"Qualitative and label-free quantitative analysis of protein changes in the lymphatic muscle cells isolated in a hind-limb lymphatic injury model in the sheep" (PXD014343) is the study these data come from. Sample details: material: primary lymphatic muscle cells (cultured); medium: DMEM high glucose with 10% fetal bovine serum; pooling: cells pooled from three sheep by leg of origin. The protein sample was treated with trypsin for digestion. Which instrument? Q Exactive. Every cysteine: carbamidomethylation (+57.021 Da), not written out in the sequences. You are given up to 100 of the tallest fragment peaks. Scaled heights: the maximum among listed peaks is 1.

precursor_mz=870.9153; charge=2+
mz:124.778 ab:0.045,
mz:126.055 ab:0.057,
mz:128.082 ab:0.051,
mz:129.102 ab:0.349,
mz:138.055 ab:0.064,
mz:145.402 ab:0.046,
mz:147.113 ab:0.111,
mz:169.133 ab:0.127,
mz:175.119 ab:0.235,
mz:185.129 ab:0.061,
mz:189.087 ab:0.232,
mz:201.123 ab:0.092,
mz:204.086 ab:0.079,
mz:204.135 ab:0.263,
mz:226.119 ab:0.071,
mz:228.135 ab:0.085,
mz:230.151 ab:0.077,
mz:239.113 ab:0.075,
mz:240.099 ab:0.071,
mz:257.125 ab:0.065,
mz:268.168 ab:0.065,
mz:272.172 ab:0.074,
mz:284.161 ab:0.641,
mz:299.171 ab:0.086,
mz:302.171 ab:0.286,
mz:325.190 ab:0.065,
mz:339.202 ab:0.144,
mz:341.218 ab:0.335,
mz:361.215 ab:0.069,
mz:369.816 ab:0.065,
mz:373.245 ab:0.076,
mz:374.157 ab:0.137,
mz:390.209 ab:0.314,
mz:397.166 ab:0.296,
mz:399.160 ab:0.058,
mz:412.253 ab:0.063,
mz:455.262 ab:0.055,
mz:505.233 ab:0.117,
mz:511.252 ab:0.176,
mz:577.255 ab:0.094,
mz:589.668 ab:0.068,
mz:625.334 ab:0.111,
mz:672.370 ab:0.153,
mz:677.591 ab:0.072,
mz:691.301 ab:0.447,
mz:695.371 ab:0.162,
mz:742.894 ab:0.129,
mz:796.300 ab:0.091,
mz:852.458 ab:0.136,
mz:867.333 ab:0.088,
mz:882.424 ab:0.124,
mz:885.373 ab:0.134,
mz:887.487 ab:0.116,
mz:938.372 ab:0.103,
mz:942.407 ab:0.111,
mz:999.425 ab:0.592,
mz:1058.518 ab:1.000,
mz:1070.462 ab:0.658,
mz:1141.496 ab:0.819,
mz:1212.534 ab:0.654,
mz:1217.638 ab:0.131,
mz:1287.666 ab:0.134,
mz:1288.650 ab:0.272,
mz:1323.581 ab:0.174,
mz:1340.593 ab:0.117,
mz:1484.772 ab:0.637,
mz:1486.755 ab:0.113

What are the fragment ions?
* 129.102 = y1-H2O
* 147.113 = y1
* 189.087 = b2
* 201.123 = internal SI
* 204.135 = y2
* 228.135 = internal VQ
* 257.125 = internal AAGG
* 284.161 = b3-H2O
* 299.171 = internal VQA
* 302.171 = b3
* 341.218 = internal IVQ
* 412.253 = internal IVQA
* 577.255 = y7
* 691.301 = y9
* 885.373 = y11
* 942.407 = y12
* 999.425 = y13
* 1070.462 = y14
* 1141.496 = y15
* 1212.534 = y16
* 1340.593 = y17

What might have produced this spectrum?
{"TSIVQAAAGGGHGGGGGSN(+0.98)GK": "strong"}

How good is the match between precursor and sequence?
The deviation from the calculated m/z of 870.9166 is -1.5 ppm.

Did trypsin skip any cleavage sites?
It has none.

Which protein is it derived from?
PDZ and LIM domain 7 (PDLIM7, A0AC11EH07), residues 266 to 286; it is shared, with other genes numbering 1.

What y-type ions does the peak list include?
y1, y2, y7, y9, y11, y12, y13, y14, y15, y16 and y17.